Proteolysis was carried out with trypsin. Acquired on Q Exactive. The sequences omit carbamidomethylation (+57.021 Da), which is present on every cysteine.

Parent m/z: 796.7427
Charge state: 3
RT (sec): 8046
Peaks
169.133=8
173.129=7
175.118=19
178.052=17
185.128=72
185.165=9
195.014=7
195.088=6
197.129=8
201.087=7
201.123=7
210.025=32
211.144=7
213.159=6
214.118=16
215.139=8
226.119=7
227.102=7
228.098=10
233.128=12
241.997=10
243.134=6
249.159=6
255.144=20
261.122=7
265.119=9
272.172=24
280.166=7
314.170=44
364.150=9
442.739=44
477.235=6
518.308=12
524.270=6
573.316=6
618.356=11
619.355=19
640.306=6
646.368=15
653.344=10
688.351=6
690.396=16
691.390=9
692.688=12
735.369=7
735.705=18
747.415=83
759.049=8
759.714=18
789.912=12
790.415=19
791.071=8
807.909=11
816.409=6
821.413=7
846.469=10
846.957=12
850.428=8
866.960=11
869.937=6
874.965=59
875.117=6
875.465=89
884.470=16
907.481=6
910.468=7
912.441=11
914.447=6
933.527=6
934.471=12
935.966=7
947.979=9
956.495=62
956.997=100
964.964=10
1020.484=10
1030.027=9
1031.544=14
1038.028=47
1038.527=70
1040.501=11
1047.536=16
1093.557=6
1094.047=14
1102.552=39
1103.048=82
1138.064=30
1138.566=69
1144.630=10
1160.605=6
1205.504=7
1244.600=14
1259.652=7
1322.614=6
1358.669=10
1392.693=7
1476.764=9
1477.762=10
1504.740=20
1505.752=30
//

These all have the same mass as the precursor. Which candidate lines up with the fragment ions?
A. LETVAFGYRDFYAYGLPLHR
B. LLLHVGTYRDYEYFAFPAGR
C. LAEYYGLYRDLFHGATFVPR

Pick C, LAEYYGLYRDLFHGATFVPR.

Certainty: confident, 99%
What each peak is: 956.997 y16^2 13C | 875.465 y15^2 13C | 747.415 y7 | 1103.048 y18^2 13C | 185.128 b2 | 1038.527 y17^2 13C | 1138.566 y19^2 13C | 956.495 y16^2 | 874.965 y15^2 | 1038.028 y17^2 | 442.739 y8^2 | 314.170 b3 | 1102.552 y18^2 | 1505.752 b12 13C | 1138.064 y19^2 | 272.172 y2 | 1504.740 b12 | 255.144 y2-NH3 | 619.355 y5 | 790.415 y13^2 13C | 175.118 y1 | 735.705 y18^3 13C | 884.470 y8 | 690.396 y6 | 1094.047 y18-NH3^2 | 1031.544 y9 | 1244.600 b10 | 789.912 y13^2 | 518.308 y4 | 1144.630 y10 | 364.150 internal AEY | 947.979 y16-NH3^2 | 169.133 internal VP-CO | 759.049 y19^3 | 791.071 parent-NH3^3 | 197.129 internal VP | 735.369 y18^3 | 821.413 b13^2 | 201.087 internal AE | 935.966 b16^2 | 1259.652 y11 | 1093.557 y18-H2O^2 | 640.306 b5 | 195.088 internal HG | 477.235 b4